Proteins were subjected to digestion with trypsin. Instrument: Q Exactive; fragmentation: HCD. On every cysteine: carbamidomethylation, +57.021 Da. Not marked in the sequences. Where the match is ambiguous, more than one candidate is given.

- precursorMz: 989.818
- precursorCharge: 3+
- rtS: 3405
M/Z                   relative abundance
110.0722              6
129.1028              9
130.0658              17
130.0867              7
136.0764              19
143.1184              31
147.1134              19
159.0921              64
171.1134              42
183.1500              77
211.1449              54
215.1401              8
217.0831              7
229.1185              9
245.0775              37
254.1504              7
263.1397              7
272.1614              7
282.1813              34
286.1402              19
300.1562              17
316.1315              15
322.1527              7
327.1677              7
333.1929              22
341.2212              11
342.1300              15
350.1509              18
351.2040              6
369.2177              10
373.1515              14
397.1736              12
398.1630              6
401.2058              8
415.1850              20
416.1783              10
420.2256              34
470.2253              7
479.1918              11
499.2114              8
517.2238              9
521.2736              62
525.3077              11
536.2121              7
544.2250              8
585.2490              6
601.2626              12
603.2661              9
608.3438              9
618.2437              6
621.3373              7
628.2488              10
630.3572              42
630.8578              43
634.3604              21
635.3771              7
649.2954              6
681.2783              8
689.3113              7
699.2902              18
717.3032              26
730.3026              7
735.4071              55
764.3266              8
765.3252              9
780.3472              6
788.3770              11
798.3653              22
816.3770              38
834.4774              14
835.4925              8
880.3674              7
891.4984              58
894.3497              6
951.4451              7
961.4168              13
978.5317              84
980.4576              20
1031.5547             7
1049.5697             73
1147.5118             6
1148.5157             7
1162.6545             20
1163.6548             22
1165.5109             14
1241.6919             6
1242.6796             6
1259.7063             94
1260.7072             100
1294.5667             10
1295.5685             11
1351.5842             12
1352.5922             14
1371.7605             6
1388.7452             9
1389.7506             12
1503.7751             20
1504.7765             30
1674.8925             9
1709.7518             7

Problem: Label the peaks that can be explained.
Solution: 147.1134 = y1 +K; 333.1929 = y2 +W; 420.2256 = y3 +S; 521.2736 = y4 +T; 634.3604 = y5 +I; 735.4071 = y6 +T; 834.4774 = y7 +V; 891.4984 = y8 +G; 978.5317 = y9 +S; 1049.5697 = y10 +A; 1162.6545 = y11 +L; 1259.7063 = y12 +P; 630.3572 = y12++; 1388.7452 = y13 +E; 1503.7751 = y14 +D; 171.1134 = b2 +VA; 300.1562 = b3 +E; 401.2058 = b4 +T; 603.2661 = b6 +SD; 717.3032 = b8 +GG; 816.3770 = b9 +V; 1165.5109 = b11 +YW; 1294.5667 = b12 +E; 1351.5842 = b13 +G; 129.1028 = y1-H2O; 130.0867 = y1-NH3; 1031.5547 = y10-H2O; 1241.6919 = y12-H2O; 1242.6796 = y12-NH3; 470.2253 = b5-H2O; 585.2490 = b6-H2O; 699.2902 = b8-H2O; 798.3653 = b9-H2O; 1147.5118 = b11-H2O; 143.1184 = a2; 272.1614 = a3; 689.3113 = a8; 788.3770 = a9; 183.1500 = PL-CO internal; 211.1449 = PL internal; 215.1401 = TI internal; 217.0831 = DE-CO internal; 229.1185 = ID internal; 245.0775 = DE internal; 263.1397 = VY internal; 282.1813 = PLA internal; 286.1402 = GID internal; 316.1315 = WE internal; 342.1300 = DEP internal; 350.1509 = YW internal; 369.2177 = PLAS internal; 373.1515 = WEG internal; 415.1850 = EGID internal; 479.1918 = YWE internal; 525.3077 = PLASGV internal; 136.0764 = Y immonium; 159.0921 = W immonium; 630.8578 = y12++ M+1; 1148.5157 = b11-H2O M+1; 1163.6548 = y11 M+1; 1260.7072 = y12 M+1; 1295.5685 = b12 M+1; 1352.5922 = b13 M+1; 1389.7506 = y13 M+1; 1504.7765 = y14 M+1

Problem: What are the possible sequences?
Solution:
- VAETSDGGVYWEGIDEPLASGVTITSWK | confident, 99%

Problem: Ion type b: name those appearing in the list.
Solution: b2, b3, b4, b6, b8, b9, b11, b12 and b13.

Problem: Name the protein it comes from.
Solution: Phosphoenolpyruvate carboxykinase, cytosolic [GTP] (PCK1, P35558), residues 360 to 387.